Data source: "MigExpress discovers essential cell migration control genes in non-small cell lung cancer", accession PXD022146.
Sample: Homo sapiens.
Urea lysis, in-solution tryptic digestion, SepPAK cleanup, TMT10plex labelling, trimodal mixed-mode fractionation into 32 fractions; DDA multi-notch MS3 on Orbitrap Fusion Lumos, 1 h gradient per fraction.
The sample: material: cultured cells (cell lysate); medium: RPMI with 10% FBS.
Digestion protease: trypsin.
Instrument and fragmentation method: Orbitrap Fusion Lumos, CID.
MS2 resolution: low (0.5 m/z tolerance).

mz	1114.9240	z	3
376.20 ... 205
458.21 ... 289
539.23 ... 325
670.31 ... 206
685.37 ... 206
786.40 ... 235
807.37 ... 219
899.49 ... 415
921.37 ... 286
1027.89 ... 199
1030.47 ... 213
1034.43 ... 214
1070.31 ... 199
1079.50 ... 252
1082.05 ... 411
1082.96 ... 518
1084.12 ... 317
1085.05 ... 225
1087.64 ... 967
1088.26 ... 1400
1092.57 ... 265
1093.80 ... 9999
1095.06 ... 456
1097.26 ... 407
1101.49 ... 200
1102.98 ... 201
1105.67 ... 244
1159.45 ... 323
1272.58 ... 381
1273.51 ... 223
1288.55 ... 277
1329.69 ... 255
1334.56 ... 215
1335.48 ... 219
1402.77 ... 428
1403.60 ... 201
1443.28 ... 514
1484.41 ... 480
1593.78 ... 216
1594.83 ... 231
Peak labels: y1 +K(+229.16) (376.20); y2 +Y (539.23); y3 +M (670.31); y4 +H (807.37); y5 +N (921.37); y6 +L (1034.43); y7 +A (1105.67); y9 +TQ (1334.56); y11 +FL (1594.83); y21++ (1329.69); y23++ +NL (1443.28); b2 +(+229.16)-LD (458.21); b4 +NL (685.37); b5 +T (786.40); b6 +L (899.49); b9 +M(+15.99)EI (1288.55); b24++ (1484.41); y7-H2O (1087.64); y7-NH3 (1088.26); y9 isotope (1335.48)
Peptide: (+229.16)-LDNLTLM(+15.99)EINTSGTFLTQALNHMYK(+229.16) (prob. 99%)
Modifications: a TMT 6/10/11-plex tag on the N-terminus, oxidation on M7 and a TMT 6/10/11-plex tag on K25 | Formula: C142[13C]8H242N34[15N]2O45S2 | Calculated mass: 3341.7405 Da | Precursor mass error: +2.9 ppm | Backbone bonds with an ion: 14 of 24 | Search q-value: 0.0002 | Organism: Homo sapiens | Order taken from the database: L1-D2, N3-L4, M7-I9, N10-T14, F15-L16, T17-Q18